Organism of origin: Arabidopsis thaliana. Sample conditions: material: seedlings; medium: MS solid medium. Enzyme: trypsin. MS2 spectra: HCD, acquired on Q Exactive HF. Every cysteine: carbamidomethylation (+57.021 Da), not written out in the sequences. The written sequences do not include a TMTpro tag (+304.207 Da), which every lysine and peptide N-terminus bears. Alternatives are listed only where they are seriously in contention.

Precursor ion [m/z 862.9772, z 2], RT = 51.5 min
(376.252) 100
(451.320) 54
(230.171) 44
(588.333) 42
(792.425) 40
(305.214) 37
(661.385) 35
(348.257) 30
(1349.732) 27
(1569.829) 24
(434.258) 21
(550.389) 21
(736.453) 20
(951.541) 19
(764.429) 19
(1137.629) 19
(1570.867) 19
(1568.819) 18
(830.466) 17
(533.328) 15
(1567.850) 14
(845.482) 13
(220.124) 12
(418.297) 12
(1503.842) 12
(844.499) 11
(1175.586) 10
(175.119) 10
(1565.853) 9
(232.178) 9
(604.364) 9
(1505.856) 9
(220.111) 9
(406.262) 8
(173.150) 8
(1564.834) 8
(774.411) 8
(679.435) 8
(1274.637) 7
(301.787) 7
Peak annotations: 451.32: y1 +K, 550.39: y2 +V, 679.44: y3 +E, 736.45: y4 +G, 951.54: y6 +SQ, 1137.63: y7 +W, 376.25: b1 +A, 588.33: b3 +PD, 774.41: b4 +W, 1274.64: b9, 348.26: a1, 305.21: cleaved tag
Shortlist:
1) APDWSQGEVK (confidence 0.99)
Modified residues: only the fixed ones; Chemical formula: C65[13C]14H123N15[15N]4O23; Mass error: +0.5 ppm; Intensity explained: 45%; Protein match: NADH-cytochrome b5 reductase-like protein (CBR2, P83291); Taxon: Arabidopsis thaliana; Neutral mass: 1723.940 Da